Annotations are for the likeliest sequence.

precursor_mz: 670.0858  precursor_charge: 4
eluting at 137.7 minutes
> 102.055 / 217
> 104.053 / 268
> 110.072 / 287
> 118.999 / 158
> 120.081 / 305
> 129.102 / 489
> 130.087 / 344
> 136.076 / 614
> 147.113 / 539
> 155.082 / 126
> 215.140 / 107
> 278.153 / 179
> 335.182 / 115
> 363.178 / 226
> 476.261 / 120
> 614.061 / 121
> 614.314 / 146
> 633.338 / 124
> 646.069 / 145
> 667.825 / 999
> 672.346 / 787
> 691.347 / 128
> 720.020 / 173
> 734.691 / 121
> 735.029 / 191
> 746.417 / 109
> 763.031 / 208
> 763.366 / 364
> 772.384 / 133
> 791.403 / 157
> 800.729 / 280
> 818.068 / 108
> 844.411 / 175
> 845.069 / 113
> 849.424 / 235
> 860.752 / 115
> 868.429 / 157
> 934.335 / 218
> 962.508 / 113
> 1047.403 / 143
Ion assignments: y10++ at 667.825 | b14++ at 672.346 | y1 at 147.113 | y1-H2O at 129.102 | b21+++ isotope at 763.366 | y1-NH3 at 130.087 | imm. H at 110.072 | b22+++ at 800.729 | imm. M at 104.053 | b4 at 363.178 | imm. E at 102.055 | b21+++ at 763.031 | y19+++ isotope at 735.029 | y2 at 278.153 | b23+++ at 844.411 | b20+++ at 720.020 | y20+++ at 772.384 | b2 at 155.082 | y19+++ at 734.691 | b5 at 476.261 | a4 at 335.182 | y23+++ at 860.752 | y21+++ at 818.068
ID: PGAHINAVGASRPDWRELDDELMK [0.90]
Modifications: none
Molecular formula: C115H181N35O37S
Calculated mass: 2676.3078 Da
Precursor error: +2.3 ppm
Cleavages seen: 10 of 23
From protein: Ketimine reductase mu-crystallin (CRYM, Q14894)
Observed mass: 2676.314 Da
Residues the ladder does not order: N6-D14, W15-D20

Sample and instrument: Species: Homo sapiens. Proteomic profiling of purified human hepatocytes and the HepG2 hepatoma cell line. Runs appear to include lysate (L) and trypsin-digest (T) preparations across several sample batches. Conditions of this sample: method: Q Exactive, LC-MS/MS. Enzyme: trypsin. Fragmentation by HCD.